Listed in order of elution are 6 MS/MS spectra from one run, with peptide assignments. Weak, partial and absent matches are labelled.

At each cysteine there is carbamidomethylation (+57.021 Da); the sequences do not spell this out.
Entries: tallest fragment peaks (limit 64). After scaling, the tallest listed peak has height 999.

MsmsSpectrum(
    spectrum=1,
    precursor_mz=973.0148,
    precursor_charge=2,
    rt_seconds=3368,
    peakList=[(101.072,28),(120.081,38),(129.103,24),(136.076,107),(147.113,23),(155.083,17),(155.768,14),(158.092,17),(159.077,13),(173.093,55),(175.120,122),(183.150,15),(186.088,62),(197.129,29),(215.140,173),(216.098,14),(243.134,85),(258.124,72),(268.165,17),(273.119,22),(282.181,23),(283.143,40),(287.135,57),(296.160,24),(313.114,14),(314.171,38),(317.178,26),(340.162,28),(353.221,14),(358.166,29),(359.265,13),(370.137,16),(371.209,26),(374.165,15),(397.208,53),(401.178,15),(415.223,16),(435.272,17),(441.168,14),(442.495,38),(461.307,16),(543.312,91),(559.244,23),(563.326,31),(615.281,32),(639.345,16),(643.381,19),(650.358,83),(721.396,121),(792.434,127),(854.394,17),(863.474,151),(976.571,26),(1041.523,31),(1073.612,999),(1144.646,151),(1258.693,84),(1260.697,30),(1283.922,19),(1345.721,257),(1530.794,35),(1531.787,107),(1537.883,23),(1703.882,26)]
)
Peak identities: 175.120 -> y1, 435.272 -> y3, 563.326 -> y5, 650.358 -> y6, 721.396 -> y7, 792.434 -> y8, 863.474 -> y9, 976.571 -> y10, 1073.612 -> y11, 1144.646 -> y12, 1258.693 -> y13, 1345.721 -> y14, 1530.794 -> y16, 243.134 -> b2, 314.171 -> b3, 415.223 -> b4, 158.092 -> y1-NH3, 296.160 -> b3-H2O, 397.208 -> b4-H2O, 854.394 -> b9-H2O, 215.140 -> a2, 155.083 -> int(AT-H2O), 159.077 -> int(TG), 173.093 -> int(AT), 186.088 -> int(GQ), 216.098 -> int(QS), 273.119 -> int(GQS), 282.181 -> int(APL), 287.135 -> int(TGQ), 353.221 -> int(APLA), 374.165 -> int(TGQS), 401.178 -> int(QSNA), 101.072 -> imm. Q, 120.081 -> imm. F
Ranked matches:
#1 EIATGQSNAPLAAASGAFIR - almost certain
Explained intensity: 75%
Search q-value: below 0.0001
Residues whose order the peaks leave open: E1-I2, G5-Q6, G16-A17, F18-I19

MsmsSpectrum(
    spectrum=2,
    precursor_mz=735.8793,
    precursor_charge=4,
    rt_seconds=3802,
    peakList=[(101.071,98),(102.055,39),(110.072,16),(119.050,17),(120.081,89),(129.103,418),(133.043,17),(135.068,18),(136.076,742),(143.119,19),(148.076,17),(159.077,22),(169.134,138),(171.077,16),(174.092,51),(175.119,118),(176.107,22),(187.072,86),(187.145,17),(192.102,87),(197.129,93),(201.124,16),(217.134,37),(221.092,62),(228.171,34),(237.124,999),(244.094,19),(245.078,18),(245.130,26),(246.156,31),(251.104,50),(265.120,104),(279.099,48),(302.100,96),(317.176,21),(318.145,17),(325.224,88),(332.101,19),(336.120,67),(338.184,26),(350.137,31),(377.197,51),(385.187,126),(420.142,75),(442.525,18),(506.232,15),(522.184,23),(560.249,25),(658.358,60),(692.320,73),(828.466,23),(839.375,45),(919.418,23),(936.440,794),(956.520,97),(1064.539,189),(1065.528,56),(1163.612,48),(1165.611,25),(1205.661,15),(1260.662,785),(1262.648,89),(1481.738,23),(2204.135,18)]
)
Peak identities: 175.119 -> y1, 246.156 -> y2, 658.358 -> y6, 828.466 -> y8, 956.520 -> y10, 936.440 -> b17++, 102.055 -> a1, 101.071 -> imm. Q, 133.043 -> imm. C(cam)
Ranked matches:
#1 ESNVKAEDVNELICGNVLGAGLGQNIAR - about even

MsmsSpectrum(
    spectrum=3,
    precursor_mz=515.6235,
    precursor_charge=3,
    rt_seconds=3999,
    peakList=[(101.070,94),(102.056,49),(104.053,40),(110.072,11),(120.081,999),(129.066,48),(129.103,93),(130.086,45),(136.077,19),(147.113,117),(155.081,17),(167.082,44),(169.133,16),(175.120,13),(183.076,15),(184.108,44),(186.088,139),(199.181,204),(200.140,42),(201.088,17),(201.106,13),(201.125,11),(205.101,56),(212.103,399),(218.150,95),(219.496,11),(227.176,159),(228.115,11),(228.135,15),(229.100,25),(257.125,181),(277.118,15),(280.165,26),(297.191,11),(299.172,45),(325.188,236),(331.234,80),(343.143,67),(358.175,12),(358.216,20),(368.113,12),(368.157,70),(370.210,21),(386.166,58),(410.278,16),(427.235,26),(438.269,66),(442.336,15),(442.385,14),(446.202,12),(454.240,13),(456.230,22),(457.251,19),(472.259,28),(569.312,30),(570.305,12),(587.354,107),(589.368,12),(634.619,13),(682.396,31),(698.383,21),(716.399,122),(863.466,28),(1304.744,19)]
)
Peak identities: 147.113 -> y1, 218.150 -> y2, 331.234 -> y3, 587.354 -> y6, 716.399 -> y7, 863.466 -> y8, 227.176 -> b2, 358.216 -> b3, 569.312 -> b5, 682.396 -> b6, 129.103 -> y1-H2O, 130.086 -> y1-NH3, 200.140 -> y2-H2O, 201.125 -> y2-NH3, 698.383 -> y7-H2O, 199.181 -> a2, 129.066 -> int(AG), 183.076 -> int(EA-H2O), 184.108 -> int(PN-CO), 186.088 -> int(GQ), 201.088 -> int(EA), 201.106 -> int(MP-CO), 212.103 -> int(PN), 228.135 -> int(NL), 229.100 -> int(MP), 257.125 -> int(AGQ), 277.118 -> int(FE), 299.172 -> int(GQI), 325.188 -> int(PNL), 343.143 -> int(MPN), 370.210 -> int(AGQI), 386.166 -> int(EAGQ), 456.230 -> int(IMPN), 472.259 -> int(PNLF), 101.070 -> imm. Q, 102.056 -> imm. E, 104.053 -> imm. M, 120.081 -> imm. F
Ranked matches:
#1 IIMPNLFEAGQIAK - almost certain
Explained intensity: 87%
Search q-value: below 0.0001
Residues whose order the peaks leave open: P4-N5, A9-Q11

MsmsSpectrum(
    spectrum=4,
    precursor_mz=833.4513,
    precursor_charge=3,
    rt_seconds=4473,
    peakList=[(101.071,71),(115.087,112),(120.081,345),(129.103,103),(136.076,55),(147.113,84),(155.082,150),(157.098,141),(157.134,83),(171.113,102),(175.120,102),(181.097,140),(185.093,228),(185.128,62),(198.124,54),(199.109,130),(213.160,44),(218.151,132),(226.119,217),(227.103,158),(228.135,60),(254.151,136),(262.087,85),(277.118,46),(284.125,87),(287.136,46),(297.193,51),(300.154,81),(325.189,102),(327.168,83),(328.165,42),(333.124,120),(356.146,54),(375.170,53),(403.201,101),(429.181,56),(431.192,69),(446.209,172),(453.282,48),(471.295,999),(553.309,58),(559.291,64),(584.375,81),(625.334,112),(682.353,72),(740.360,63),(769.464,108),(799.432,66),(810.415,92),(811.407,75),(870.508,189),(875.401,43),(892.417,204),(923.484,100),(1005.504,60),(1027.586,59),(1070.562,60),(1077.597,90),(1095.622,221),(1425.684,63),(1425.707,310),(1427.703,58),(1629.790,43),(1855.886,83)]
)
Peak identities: 147.113 -> y1, 218.151 -> y2, 471.295 -> y5, 584.375 -> y6, 769.464 -> y9, 870.508 -> y10, 1095.622 -> y12, 228.135 -> b2, 375.170 -> b3, 446.209 -> b4, 559.291 -> b5, 892.417 -> b8, 1005.504 -> b9, 129.103 -> y1-H2O, 1077.597 -> y12-H2O, 429.181 -> b4-NH3, 875.401 -> b8-NH3, 155.082 -> int(PG), 157.098 -> int(GV), 157.134 -> int(AL-CO), 171.113 -> int(GL), 185.128 -> int(AL), 198.124 -> int(PQ-CO), 213.160 -> int(LV), 226.119 -> int(PQ), 254.151 -> int(PGV), 262.087 -> int(NM[Oxidation]), 277.118 -> int(FE), 287.136 -> int(QTG), 300.154 -> int(EGL), 325.189 -> int(PGVA), 327.168 -> int(PQT), 333.124 -> int(NM[Oxidation]A), 101.071 -> imm. Q, 120.081 -> imm. F
Ranked matches:
#1 INM[Oxidation]ALFEGLVAIDPQTGGAIPGVAK - almost certain
Explained intensity: 64%
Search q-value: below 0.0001
Residues whose order the peaks leave open: I1-N2, F6-G8, V10-D13, P14-Q15, G17-A19, P21-V23
Probably mixed in: SPLPTFPEGFPEEFLQEYSKR, charge 3, m/z 833.42; its peaks: 175.120 -> y1, 185.093 -> b2, 553.309 -> y4, 682.353 -> y5, 810.415 -> y6, 1070.562 -> y8, 1425.707 -> y11, 1629.790 -> y13, 1855.886 -> y15

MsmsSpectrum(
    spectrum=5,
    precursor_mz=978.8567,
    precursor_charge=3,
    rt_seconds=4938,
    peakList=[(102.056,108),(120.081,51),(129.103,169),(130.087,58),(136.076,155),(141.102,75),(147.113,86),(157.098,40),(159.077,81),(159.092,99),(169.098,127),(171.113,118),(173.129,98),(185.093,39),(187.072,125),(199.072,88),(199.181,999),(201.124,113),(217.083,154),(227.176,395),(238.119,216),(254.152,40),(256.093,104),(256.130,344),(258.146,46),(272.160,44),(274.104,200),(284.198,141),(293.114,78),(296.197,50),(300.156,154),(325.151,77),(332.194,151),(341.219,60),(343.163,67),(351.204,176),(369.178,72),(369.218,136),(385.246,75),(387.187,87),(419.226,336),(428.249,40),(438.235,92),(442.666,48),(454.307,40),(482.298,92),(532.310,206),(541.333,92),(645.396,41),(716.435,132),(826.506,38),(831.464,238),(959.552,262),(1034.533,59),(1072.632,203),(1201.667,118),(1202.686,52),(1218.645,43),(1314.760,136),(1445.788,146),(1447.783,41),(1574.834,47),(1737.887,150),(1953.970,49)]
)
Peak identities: 147.113 -> y1, 332.194 -> y3, 419.226 -> y4, 532.310 -> y5, 645.396 -> y6, 716.435 -> y7, 831.464 -> y8, 959.552 -> y9, 1072.632 -> y10, 1201.667 -> y11, 1314.760 -> y12, 1445.788 -> y13, 1574.834 -> y14, 1737.887 -> y15, 1953.970 -> y17, 227.176 -> b2, 284.198 -> b3, 129.103 -> y1-H2O, 130.087 -> y1-NH3, 258.146 -> y2-NH3, 199.181 -> a2, 141.102 -> int(PA-CO), 157.098 -> int(SP-CO), 159.077 -> int(AS), 169.098 -> int(PA), 171.113 -> int(LG), 173.129 -> int(SL-CO), 185.093 -> int(SP), 187.072 -> int(GE), 199.072 -> int(ES-H2O), 201.124 -> int(SL), 217.083 -> int(ES), 238.119 -> int(SPA-H2O), 254.152 -> int(ASL-H2O), 256.093 -> int(GES-H2O), 256.130 -> int(SPA), 272.160 -> int(ASL), 274.104 -> int(GES), 293.114 -> int(EY), 300.156 -> int(LGE), 343.163 -> int(SPAS), 385.246 -> int(ASLL), 387.187 -> int(LGES), 428.249 -> int(IKDA), 482.298 -> int(PASLL), 102.056 -> imm. E, 136.076 -> imm. Y
Ranked matches:
#1 ILGESPASLLSEYEMLEIKDALLSGQK - almost certain
Explained intensity: 85%
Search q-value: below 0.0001
Residues whose order the peaks leave open: E4-L10, S11-E12, G25-Q26

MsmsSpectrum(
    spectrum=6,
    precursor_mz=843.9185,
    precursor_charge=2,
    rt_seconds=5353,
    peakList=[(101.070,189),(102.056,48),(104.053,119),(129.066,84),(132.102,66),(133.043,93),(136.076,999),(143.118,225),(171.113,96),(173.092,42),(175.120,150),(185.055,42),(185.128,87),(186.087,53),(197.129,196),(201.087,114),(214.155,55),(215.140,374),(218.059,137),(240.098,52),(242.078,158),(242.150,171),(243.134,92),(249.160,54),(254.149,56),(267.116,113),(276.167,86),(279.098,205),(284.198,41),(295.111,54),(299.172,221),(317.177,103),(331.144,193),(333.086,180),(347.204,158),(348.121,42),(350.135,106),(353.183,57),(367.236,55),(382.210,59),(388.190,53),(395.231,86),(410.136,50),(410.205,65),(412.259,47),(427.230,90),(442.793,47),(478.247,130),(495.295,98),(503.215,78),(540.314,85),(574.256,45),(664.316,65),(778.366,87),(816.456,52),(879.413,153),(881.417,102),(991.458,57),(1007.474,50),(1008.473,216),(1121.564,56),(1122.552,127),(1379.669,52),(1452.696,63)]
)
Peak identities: 132.102 -> y1, 129.066 -> b2, 242.150 -> b3, 427.230 -> b5, 540.314 -> b6, 816.456 -> b8, 284.198 -> y3-H2O, 353.183 -> b4-NH3, 410.205 -> b5-NH3, 101.070 -> a2, 214.155 -> a3, 299.172 -> int(GIQ), 331.144 -> int(CGL), 333.086 -> int(DCG), 410.136 -> int(MYD), 412.259 -> int(IQGI), 104.053 -> imm. M, 133.043 -> imm. C(cam), 136.076 -> imm. Y
Ranked matches:
#1 AGIQGILYMYDCGLL - highly likely
Explained intensity: 39%
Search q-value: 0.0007
Residues whose order the peaks leave open: A1-G2, Q4-G5, L7-Y8, M9-L14
Probably mixed in: ELYDALASTIAEQLQTNWMATR, charge 3, m/z 842.42; its peaks: 175.120 -> y1, 243.134 -> b2, 276.167 -> y2, 347.204 -> y3, 478.247 -> y4, 778.366 -> y6, 879.413 -> y7, 1007.474 -> y8

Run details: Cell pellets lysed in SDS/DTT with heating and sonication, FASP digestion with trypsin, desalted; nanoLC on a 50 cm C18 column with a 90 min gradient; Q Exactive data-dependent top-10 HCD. Sample details: material: cell pellet. Digestion protease: trypsin. The instrument in this experiment was Q Exactive.